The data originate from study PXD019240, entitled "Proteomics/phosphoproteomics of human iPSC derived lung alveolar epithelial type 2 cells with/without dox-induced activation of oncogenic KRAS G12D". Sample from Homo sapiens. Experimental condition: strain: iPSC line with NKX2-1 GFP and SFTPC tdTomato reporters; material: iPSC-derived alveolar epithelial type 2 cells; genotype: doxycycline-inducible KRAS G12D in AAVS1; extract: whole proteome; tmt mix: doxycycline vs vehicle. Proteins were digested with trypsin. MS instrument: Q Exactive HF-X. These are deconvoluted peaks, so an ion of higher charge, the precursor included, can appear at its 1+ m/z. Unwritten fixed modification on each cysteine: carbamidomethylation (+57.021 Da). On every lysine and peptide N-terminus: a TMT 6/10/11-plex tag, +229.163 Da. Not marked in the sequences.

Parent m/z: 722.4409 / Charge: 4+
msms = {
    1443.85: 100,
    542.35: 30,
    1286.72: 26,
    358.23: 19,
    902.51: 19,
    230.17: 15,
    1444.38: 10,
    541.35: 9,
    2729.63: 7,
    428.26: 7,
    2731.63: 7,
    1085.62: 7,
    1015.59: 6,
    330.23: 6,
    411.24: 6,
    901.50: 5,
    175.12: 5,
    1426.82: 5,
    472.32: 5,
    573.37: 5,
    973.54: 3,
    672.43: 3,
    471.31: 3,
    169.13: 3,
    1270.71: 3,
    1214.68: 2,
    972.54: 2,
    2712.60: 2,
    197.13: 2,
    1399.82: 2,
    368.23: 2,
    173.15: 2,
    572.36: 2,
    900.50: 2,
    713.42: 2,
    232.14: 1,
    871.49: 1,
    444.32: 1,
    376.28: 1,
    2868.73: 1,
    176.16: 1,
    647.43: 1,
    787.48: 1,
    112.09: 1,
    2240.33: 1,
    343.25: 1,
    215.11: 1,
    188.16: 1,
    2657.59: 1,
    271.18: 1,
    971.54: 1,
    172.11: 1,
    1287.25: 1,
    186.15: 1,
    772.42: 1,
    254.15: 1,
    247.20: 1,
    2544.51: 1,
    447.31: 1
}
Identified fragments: 376.28 -> y1 +K; 447.31 -> y2 +A; 647.43 -> y4 +SL; 2544.51 -> y16; 343.25 -> b1 +L; 542.35 -> b3 +AQ; 2240.33 -> b13; 230.17 -> cleaved tag
Match: LAQQEKQEQVKIESLAK (confidence 90%)
Formula: C117[13C]16H228N28[15N]4O37
Backbone bonds with an ion: 5 of 16
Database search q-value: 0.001
Stretches of unproven order: A2-Q3, Q4-E13, S14-L15